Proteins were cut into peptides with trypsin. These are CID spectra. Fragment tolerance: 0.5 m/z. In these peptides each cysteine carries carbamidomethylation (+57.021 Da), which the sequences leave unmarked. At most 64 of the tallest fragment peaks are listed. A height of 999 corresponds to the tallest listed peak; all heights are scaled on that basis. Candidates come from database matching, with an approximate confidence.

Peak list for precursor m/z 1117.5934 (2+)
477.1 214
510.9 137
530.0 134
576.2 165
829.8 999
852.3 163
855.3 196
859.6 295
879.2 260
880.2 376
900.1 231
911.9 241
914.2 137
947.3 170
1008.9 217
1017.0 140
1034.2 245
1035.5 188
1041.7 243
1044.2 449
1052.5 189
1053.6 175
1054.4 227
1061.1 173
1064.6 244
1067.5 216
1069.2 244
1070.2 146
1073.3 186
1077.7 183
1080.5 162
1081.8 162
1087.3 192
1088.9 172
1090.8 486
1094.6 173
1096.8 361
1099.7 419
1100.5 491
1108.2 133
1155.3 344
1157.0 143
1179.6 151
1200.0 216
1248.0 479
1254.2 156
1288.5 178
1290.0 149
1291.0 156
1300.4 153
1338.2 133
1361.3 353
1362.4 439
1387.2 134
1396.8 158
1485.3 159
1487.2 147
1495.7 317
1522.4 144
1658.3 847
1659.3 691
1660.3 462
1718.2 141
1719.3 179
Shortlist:
1. SILYVPSIAQQGNNDIINFK (90%)
Bonds covered: 4 of 19
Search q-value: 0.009
Stretches of unproven order: S1-Y4, P6-I8, A9-Q11, G12-K20
Ion assignments:
829.8: y15(2+)
1361.3: y12
879.2: y16(2+)
1034.2: y9
1054.4: b10-18
477.1: b4
855.3: b8-18
576.2: b5
1108.2: precursor-18(2+)